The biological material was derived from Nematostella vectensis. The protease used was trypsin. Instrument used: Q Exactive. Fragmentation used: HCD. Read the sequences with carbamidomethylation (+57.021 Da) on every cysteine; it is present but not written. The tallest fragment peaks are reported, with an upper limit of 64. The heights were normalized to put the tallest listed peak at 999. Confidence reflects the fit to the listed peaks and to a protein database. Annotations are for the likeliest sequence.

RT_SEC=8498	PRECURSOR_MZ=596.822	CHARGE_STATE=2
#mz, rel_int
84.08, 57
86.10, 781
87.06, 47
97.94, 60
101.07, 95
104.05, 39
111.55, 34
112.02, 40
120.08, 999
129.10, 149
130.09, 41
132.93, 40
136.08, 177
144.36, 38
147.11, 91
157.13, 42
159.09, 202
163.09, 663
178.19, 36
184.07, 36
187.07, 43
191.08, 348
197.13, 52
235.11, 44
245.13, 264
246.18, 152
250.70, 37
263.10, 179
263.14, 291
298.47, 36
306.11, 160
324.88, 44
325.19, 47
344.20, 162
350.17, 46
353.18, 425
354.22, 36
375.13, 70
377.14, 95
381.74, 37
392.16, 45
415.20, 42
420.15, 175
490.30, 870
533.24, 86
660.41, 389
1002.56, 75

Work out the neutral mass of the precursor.
1191.629 Da = 2 × (m/z − 1.00728).

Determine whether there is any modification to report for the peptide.
Yes. Mods: carbamylation on the N-terminus.

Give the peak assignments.
y1 +K 147.11, y2 +V 246.18, y4 +PF 490.30, y6 +GI 660.41, y9 +DNL 1002.56, b1 +[+43.0058]-F 191.08, b2 +D 306.11, b3 +N 420.15, b4 +L 533.24, y1-H2O 129.10, y1-NH3 130.09, a1 163.09, a3 392.16, int PF 245.13, int PFV 344.20, Imm-K-NH3 84.08, Imm-L/I 86.10, Imm-N 87.06, Imm-F 120.08

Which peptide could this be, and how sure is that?
[+43.0058]-FDNLGIPFVK - high

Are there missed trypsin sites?
No missed cleavages.

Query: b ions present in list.
b1, b2, b3 and b4.